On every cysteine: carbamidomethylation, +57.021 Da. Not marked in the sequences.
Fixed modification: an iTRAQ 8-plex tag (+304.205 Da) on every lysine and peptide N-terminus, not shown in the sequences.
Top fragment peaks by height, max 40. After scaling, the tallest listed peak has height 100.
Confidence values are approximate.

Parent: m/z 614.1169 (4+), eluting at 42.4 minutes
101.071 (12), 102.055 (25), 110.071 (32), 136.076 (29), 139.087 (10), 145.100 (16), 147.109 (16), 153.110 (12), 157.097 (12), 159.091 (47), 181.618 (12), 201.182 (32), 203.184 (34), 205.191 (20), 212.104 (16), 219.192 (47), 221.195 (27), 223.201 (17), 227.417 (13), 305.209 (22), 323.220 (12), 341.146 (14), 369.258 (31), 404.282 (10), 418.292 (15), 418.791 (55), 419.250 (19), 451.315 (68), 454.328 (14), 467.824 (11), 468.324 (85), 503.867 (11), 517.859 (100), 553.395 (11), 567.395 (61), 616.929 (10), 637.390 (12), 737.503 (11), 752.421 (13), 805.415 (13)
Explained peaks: y1 at 451.315 | y2 at 637.390 | y3 at 752.421 | b1 at 737.503 | b1(2+) at 369.258 | b2(2+) at 418.791 | b3(2+) at 468.324 | b4(2+) at 517.859 | b5(2+) at 567.395 | b6(2+) at 616.929 | PN internal at 212.104 | PNE internal at 341.146 | imm E at 102.055 | imm W at 159.091 | intact tag at 305.209
Leading candidate: KVVVVVPNEEDWK
Conf.: 99%
Modifications: only the fixed ones
Formula: C92[13C]21H185N26[15N]3O30
Calculated mass: 2452.4458 Da
Error: -3.0 ppm
Backbone bonds with an ion: 9 of 12
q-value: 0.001
Residues the ladder does not order: P7-E10

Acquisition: Species of origin: Capra hircus. Experimental condition: strain: Anhui white goat; material: ovary; itraq mix: prepubertal and pubertal ovaries. The protease here was trypsin. Run on Q Exactive HF.